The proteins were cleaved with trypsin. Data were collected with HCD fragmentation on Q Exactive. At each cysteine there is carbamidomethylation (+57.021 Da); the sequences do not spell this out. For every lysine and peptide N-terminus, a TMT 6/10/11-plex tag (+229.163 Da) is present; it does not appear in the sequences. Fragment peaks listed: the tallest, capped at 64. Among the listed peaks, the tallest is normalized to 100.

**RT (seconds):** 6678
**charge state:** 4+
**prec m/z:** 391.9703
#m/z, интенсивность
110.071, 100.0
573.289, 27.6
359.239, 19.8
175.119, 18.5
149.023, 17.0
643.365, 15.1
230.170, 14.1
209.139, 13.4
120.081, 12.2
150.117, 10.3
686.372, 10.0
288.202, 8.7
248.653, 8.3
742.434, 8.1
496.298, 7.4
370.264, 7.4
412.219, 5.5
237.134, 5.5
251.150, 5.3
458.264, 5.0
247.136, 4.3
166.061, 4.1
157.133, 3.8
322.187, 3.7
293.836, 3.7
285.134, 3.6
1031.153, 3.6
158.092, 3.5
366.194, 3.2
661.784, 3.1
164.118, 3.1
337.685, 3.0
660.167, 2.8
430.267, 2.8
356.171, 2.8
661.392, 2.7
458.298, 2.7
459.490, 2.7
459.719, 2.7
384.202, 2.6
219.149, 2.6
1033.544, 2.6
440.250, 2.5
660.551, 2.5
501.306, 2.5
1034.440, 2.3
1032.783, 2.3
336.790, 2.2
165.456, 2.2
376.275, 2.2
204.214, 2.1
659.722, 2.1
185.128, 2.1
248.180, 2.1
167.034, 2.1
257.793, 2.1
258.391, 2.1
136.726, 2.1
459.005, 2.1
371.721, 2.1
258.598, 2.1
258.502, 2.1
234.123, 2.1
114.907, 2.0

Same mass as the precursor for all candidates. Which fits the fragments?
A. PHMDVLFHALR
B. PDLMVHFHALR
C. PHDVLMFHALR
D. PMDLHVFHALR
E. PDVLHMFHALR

(D)
Matched b and y ions: 7 for A, 10 for B, 7 for C, 15 for D and 7 for E.

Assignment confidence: 0.99
Fragment assignments: imm(H) = 110.07, imm(F) = 120.08, internal-AL-CO = 157.13, y1-NH3 = 158.09, y1 = 175.12, internal-AL = 185.13, internal-HV-CO = 209.14, intact tag = 230.17, internal-HV = 237.13, y4(2+) = 248.65, internal-LH = 251.15, internal-FH = 285.13, y2 = 288.20, y7(3+) = 293.84, y5(2+) = 322.19, internal-FHA = 356.17, y3 = 359.24, y6(2+) = 371.72, internal-HVF = 384.20, b5(2+) = 412.22, a2 = 430.27, y7(2+) = 440.25, b2 = 458.26, y4 = 496.30, b3 = 573.29, y5 = 643.37, b4 = 686.37, y6 = 742.43